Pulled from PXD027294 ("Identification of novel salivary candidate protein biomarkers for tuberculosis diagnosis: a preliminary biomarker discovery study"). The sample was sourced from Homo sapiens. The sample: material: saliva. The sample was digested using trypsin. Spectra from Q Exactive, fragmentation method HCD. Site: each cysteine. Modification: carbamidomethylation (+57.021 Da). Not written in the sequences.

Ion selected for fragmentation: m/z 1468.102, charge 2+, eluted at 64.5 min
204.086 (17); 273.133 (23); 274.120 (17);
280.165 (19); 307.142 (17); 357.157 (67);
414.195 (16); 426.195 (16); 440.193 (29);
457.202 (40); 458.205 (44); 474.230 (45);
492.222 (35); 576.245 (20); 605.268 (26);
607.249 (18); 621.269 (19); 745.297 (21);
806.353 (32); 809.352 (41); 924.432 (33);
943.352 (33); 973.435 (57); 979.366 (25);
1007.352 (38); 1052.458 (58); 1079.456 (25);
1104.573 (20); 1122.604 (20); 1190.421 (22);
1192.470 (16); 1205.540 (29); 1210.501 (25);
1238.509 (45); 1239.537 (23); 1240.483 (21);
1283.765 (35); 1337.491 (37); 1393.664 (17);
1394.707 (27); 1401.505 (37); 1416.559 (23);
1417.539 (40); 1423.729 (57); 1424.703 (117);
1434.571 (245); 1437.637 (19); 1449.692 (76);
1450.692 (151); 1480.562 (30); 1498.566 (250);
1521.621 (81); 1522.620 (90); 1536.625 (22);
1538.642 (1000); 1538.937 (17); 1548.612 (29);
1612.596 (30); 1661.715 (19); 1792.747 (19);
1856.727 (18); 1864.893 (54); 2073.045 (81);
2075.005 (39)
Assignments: 307.14 y2 +CK, 492.22 y4 +GQ, 607.25 y5 +D, 1190.42 y9, 1401.51 y11 +PN, 1498.57 y12 +P, 1612.60 y13 +N, 1856.73 y15 +ML, 357.16 b3 +CPV, 458.21 b4 +T, 621.27 b5 +Y, 806.35 b7 +GQ, 1079.46 b9 +CL, 1210.50 b10 +M, 1437.64 b12 +LN, 1434.57 y12-CH4SO, 1480.56 y12-H2O, 1548.61 y13-CH4SO, 1792.75 y15-CH4SO, 440.19 b4-H2O, 1192.47 b10-H2O
Proposed sequence: CPVTYGQCLMLNPPNFCEM[+15.9949]DGQCK
Est. probability: 0.99
Other contenders: none close
Modified residues: oxidation on M19 | Calculated monoisotopic mass: 2934.1937 Da | Share of listed intensity explained: 28% | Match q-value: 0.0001 | From protein: Antileukoproteinase (SLPI, P03973) | Species: Homo sapiens | Observed mass: 2934.189 Da